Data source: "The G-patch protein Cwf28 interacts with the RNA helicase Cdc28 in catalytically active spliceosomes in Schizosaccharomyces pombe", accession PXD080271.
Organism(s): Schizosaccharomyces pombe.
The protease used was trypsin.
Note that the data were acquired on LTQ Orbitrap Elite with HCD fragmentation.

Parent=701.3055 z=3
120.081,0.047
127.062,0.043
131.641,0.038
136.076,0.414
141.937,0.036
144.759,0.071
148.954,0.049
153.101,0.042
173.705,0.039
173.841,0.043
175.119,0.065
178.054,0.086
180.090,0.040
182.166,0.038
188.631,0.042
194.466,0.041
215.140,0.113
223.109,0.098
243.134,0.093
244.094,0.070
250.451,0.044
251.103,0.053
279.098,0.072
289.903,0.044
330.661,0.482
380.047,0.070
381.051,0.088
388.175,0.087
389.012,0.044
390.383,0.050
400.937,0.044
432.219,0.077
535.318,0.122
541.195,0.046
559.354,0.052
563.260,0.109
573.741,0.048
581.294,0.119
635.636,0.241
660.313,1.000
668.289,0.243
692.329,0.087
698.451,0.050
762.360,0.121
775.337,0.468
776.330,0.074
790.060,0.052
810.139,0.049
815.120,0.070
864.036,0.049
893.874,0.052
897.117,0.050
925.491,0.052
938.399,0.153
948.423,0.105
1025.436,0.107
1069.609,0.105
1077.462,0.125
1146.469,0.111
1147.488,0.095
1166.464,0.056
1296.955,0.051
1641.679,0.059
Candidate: ELLNEYADESYDPMQER - 99%
Formula: C89H132N22O35S; Calculated monoisotopic mass: 2100.8946 Da; Mass error: +0.0 ppm; Intensity explained: 59%; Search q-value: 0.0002; From protein: U2 snRNP component prp10 (prp10, Q10178); Protein's organism: Schizosaccharomyces pombe; Order taken from the database: E1-L2, L3-Y6, A7-D8, Q15-E16
Fragment assignments:
mz,ion
136.076,imm(Y)
175.119,y1
215.140,a2
223.109,int SY-CO
243.134,b2
244.094,int NE
251.103,int SY
279.098,int YD
330.661,y5^2
388.175,y6^2
432.219,y3
563.260,y4
581.294,b5-H2O
660.313,y5
762.360,b6
775.337,y6
938.399,y7
948.423,b8
1025.436,y8
1077.462,b9
1147.488,b10-NH3